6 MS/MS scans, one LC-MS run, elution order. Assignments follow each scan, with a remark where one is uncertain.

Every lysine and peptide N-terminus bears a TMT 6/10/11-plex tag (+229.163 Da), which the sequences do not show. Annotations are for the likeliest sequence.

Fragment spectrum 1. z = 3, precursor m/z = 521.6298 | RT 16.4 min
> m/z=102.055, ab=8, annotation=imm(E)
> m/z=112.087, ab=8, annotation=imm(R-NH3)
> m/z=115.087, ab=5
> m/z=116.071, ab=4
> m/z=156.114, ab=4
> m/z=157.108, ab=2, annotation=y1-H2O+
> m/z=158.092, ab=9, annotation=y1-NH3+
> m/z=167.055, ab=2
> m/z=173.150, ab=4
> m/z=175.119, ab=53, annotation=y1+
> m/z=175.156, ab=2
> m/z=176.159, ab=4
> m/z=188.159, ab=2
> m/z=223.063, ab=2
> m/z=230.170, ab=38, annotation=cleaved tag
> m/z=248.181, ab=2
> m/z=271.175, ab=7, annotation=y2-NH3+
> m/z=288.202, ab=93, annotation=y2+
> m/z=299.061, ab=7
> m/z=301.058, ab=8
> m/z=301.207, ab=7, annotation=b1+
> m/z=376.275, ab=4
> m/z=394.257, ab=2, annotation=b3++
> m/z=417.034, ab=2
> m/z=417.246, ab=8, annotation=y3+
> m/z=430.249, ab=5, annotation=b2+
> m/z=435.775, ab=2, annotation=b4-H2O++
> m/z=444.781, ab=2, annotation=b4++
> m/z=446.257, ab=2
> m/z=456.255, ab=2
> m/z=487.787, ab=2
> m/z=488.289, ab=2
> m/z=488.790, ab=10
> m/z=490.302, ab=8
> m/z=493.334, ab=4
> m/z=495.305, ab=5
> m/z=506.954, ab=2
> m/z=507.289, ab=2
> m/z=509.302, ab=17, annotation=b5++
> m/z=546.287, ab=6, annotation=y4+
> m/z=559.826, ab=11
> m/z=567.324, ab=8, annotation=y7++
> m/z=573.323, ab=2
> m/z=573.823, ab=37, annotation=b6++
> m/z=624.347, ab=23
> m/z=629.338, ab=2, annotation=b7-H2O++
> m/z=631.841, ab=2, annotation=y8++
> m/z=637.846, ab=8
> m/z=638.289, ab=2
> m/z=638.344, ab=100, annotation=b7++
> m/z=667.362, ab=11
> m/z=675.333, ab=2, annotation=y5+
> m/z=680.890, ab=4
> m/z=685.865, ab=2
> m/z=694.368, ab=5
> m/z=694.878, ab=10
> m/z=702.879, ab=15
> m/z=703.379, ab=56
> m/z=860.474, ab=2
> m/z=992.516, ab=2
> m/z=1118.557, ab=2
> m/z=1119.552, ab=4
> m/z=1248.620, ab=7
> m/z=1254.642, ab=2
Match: AEKTEEEIR (confidence 98%)
Error: -2.7 ppm; Share of listed intensity explained: 62%

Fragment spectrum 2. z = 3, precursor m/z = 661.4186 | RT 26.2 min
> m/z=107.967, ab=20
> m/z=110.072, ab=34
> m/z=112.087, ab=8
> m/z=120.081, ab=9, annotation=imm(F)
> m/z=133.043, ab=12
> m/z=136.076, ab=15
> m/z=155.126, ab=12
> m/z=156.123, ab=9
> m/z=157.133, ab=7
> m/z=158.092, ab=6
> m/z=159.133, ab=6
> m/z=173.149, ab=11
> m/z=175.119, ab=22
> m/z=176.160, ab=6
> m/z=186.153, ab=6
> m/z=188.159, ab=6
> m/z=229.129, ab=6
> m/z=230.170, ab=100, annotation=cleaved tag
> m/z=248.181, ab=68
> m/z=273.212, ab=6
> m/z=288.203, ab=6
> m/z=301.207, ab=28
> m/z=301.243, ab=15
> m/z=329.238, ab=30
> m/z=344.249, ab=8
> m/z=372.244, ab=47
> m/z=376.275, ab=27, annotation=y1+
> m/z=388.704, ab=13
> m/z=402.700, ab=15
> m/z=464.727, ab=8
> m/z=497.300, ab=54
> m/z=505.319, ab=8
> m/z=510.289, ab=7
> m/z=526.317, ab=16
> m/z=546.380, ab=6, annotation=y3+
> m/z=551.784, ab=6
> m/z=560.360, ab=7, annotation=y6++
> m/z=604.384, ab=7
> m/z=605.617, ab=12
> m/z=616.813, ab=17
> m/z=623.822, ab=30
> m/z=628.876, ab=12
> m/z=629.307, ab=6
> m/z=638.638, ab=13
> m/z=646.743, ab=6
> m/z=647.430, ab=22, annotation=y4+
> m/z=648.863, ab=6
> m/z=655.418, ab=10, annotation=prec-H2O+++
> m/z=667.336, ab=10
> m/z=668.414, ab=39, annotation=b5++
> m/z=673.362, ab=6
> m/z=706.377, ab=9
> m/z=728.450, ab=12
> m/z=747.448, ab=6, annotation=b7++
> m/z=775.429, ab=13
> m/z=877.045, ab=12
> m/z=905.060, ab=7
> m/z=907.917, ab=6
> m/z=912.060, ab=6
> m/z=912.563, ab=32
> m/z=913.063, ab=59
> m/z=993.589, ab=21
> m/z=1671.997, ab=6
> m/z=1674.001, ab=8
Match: KFEKDTGIK (confidence 90%)
Error: -2.2 ppm; Share of listed intensity explained: 21%

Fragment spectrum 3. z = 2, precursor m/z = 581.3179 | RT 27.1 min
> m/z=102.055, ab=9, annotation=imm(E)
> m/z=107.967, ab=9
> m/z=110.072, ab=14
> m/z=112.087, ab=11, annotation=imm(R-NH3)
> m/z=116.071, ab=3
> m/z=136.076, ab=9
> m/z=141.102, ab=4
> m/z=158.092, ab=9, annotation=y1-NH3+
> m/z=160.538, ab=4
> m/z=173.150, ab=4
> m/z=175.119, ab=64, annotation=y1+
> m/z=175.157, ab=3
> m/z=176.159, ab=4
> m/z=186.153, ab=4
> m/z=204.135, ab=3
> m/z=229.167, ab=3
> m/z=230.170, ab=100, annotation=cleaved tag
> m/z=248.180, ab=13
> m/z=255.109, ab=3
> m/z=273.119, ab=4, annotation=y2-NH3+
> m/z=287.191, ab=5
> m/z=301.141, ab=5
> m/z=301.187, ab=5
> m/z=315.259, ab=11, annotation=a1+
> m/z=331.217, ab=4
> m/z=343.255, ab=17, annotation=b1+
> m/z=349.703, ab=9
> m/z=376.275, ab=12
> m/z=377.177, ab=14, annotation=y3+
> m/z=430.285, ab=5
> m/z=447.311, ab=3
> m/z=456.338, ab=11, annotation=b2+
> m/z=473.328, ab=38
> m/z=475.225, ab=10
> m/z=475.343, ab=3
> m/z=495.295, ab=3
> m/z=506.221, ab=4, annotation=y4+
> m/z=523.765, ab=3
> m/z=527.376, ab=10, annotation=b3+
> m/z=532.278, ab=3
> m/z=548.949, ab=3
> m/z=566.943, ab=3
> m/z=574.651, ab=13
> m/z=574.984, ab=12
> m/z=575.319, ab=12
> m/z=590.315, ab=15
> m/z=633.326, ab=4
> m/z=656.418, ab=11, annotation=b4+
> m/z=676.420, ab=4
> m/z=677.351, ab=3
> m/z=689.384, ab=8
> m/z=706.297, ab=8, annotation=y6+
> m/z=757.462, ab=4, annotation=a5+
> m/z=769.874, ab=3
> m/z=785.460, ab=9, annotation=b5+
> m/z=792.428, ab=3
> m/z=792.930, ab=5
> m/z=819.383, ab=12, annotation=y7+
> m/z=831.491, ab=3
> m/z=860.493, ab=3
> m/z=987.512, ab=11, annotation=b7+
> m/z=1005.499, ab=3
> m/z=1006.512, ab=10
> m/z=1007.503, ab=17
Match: LLAEESDR (confidence 75%) or another sequence or form (confidence 25%)

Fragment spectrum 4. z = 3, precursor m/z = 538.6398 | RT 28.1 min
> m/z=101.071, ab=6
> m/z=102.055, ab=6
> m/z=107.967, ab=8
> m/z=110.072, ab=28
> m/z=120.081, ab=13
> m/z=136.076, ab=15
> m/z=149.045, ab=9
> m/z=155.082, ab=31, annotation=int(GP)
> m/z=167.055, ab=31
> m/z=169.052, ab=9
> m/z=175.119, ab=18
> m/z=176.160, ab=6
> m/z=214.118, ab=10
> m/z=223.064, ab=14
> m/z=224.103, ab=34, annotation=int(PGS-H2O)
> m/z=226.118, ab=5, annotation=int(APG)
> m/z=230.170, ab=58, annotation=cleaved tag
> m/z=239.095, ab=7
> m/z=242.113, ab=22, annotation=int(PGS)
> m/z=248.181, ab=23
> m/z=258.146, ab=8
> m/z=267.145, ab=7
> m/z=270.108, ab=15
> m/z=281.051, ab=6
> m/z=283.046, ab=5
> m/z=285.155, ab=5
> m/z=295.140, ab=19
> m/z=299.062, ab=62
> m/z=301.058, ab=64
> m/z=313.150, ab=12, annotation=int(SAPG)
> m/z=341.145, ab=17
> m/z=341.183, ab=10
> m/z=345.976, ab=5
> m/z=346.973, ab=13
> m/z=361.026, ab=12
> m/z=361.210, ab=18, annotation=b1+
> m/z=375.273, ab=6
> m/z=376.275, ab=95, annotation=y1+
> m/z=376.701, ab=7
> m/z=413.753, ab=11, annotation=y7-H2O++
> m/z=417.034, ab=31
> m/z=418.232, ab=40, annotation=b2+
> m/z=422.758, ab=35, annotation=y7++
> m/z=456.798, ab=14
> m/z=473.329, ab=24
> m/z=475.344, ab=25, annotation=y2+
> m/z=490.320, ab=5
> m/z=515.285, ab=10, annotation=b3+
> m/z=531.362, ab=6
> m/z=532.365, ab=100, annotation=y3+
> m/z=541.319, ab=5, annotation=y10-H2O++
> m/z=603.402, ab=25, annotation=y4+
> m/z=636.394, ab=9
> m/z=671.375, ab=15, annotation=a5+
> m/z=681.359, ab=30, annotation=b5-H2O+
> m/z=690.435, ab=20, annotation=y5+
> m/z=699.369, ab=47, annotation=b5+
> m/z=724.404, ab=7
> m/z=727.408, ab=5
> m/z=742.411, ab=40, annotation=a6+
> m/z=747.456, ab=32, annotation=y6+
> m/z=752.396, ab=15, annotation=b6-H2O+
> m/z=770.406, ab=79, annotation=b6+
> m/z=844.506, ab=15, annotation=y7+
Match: MGPPSAPGSAGVK (confidence 99%)
Error: -2.3 ppm; Share of listed intensity explained: 59%

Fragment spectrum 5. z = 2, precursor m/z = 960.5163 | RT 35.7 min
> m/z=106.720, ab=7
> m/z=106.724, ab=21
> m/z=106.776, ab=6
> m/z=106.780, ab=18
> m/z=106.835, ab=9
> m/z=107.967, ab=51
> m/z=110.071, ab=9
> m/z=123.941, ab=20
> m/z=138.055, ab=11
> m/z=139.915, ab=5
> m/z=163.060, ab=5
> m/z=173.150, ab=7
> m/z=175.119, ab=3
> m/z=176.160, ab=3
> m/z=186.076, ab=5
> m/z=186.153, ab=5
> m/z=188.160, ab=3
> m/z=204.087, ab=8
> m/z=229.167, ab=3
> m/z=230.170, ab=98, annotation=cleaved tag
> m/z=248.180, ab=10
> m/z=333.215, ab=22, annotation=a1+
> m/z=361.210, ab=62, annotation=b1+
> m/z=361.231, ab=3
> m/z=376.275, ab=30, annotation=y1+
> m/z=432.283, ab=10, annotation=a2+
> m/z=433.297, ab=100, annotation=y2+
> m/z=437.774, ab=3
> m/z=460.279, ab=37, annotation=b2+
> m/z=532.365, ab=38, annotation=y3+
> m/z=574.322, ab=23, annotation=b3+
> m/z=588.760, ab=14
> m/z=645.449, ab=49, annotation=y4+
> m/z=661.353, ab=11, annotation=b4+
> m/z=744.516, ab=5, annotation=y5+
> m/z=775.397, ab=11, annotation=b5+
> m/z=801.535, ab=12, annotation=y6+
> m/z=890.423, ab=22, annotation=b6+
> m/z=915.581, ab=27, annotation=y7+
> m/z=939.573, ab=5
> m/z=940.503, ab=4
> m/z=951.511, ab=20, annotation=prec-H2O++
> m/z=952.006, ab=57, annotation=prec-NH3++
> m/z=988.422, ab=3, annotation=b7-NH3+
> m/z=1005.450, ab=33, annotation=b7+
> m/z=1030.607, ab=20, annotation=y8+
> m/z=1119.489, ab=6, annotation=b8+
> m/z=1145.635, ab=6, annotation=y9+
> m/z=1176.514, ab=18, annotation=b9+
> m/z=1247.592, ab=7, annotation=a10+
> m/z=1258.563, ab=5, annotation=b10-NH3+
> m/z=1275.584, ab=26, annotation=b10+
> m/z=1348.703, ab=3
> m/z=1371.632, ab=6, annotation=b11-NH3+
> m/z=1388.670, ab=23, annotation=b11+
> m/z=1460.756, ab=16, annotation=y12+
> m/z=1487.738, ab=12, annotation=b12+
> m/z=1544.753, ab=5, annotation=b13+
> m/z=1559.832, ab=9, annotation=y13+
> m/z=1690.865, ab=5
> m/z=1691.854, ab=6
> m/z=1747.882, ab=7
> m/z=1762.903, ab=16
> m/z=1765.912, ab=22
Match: MVNSNDDNGVLVGK (confidence 99%)
Error: -0.4 ppm; Share of listed intensity explained: 74%

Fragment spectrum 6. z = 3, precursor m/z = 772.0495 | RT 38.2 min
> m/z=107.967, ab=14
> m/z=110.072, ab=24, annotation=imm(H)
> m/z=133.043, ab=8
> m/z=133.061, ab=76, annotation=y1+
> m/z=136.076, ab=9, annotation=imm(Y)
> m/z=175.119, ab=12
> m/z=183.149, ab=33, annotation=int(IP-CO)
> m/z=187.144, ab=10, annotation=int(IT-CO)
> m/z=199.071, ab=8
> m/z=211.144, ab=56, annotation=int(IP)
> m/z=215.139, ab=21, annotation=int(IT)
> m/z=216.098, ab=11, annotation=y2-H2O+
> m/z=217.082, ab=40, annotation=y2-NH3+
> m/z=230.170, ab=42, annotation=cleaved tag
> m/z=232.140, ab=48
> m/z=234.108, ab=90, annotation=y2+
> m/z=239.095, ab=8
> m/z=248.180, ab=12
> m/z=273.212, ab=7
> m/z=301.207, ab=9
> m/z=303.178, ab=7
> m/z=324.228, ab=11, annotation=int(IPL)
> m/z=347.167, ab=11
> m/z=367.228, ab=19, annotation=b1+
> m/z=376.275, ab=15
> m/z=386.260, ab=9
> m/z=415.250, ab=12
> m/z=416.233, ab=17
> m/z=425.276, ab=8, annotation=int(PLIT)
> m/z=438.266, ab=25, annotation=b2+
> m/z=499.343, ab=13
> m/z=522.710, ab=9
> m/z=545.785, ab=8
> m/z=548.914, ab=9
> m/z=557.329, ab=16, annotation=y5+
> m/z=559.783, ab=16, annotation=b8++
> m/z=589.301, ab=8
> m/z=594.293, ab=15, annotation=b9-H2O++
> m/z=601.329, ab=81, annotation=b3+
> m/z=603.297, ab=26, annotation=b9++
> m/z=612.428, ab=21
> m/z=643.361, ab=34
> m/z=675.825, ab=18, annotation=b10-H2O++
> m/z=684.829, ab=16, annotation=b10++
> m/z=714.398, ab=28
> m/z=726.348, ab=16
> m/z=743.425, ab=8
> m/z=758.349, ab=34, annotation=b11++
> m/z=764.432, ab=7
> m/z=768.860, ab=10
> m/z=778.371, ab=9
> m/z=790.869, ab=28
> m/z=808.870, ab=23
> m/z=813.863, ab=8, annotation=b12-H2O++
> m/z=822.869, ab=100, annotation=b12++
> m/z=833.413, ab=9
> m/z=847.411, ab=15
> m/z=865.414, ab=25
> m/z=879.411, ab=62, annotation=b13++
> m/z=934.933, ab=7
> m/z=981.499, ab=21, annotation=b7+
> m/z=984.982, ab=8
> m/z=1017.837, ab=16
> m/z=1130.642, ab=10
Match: HAYPPADHSYM(+15.99)EIPLITN (confidence 99%)
Error: -1.5 ppm; Share of listed intensity explained: 63%

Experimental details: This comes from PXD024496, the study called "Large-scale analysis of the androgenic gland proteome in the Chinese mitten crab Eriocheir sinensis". The sample material stems from Eriocheir sinensis. Sample conditions: material: androgenic gland. Digestion enzyme: trypsin. Run on Q Exactive HF, fragmented with HCD.